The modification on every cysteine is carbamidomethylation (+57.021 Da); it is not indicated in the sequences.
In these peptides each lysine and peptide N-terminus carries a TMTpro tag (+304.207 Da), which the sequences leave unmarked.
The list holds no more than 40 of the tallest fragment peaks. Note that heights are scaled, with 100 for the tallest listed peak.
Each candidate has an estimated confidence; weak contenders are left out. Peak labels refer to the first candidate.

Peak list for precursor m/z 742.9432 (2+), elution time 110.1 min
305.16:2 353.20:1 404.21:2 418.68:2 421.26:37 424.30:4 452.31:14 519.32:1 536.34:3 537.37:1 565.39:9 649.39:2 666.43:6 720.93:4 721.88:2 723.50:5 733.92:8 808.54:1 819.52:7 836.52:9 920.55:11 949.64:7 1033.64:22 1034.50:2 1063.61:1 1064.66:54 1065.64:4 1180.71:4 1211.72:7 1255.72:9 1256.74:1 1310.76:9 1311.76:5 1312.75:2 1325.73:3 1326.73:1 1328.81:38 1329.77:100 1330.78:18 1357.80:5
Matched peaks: 421.26 -> y3, 536.34 -> y4, 649.39 -> y5, 819.52 -> y7, 920.55 -> y8, 1033.64 -> y9, 452.31 -> b1, 565.39 -> b2, 666.43 -> b3, 723.50 -> b4, 836.52 -> b5, 949.64 -> b6, 1064.66 -> b7, 1211.72 -> b8, 1310.76 -> b9, 519.32 -> y4-17, 424.30 -> a1, 733.92 -> precursor-18^2, 1034.50 -> y9 13C, 1065.64 -> b7 13C, 1311.76 -> b9 13C
Suggested sequence: FLTGILDFVR
Certainty: near certain, 99%
Modified residues: only the fixed ones; Precursor mass error: -0.3 ppm; Explained intensity: 53%; Taxon: Streptomyces formicae; Residues whose order the peaks leave open: none

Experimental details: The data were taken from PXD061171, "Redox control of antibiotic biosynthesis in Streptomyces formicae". The material is from Streptomyces formicae. The sample: material: whole-cell biomass; medium: SFM agar; time: 5 days growth. Cleavage enzyme: trypsin. Precursors were fragmented using CID; instrument: Orbitrap Eclipse. Expect fragment mass errors of up to 0.5 m/z.